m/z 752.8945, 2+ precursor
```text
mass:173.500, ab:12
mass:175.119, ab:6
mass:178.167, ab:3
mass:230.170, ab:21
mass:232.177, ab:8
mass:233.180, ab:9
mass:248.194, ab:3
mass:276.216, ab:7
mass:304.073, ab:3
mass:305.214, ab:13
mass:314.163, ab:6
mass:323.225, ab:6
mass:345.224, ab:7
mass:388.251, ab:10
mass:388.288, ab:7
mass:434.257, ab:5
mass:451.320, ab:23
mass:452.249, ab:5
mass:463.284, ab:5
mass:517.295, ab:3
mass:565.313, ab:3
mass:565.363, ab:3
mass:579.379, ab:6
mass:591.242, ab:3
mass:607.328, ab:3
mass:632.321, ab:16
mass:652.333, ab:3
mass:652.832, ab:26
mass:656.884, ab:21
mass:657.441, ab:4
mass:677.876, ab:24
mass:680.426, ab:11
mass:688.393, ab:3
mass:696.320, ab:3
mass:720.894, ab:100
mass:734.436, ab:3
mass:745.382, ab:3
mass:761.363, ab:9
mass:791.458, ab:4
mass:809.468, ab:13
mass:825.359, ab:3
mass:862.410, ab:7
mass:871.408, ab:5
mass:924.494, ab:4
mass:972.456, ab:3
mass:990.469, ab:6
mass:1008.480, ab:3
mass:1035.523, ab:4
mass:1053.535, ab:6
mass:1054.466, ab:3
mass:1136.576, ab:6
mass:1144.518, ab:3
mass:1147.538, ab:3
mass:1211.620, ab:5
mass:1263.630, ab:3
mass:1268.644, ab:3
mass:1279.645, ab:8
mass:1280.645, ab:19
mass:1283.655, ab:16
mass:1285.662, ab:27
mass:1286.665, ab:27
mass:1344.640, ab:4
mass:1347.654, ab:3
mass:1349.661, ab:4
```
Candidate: [TMTpro]-M[Oxidation]EDETQK[TMTpro]
Probability correct: 90%
Lower-ranked matches: none
Formula: C50[13C]14H107N11[15N]4O23S
Precursor mass error: +0.6 ppm
Protein's organism: Rattus norvegicus
Neutral mass: 1503.774 Da
Order not shown by the fragments: none
Assignments: 305.214 [cleaved tag], 451.320 [y1], 452.249 [b1], 517.295 [b2-CH4SO], 579.379 [y2], 632.321 [b3-CH4SO], 680.426 [y3], 696.320 [b3], 720.894 [precursor-CH4SO++], 761.363 [b4-CH4SO], 791.458 [y4-H2O], 809.468 [y4], 825.359 [b4], 862.410 [b5-CH4SO], 924.494 [y5], 990.469 [b6-CH4SO], 1035.523 [y6-H2O], 1053.535 [y6], 1054.466 [b6]

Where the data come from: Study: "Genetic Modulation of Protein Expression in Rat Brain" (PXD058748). Derived from Rattus norvegicus. Sample conditions: material: whole brain. Protease: trypsin. The measurements used Orbitrap Fusion as the mass spectrometer and HCD for fragmentation.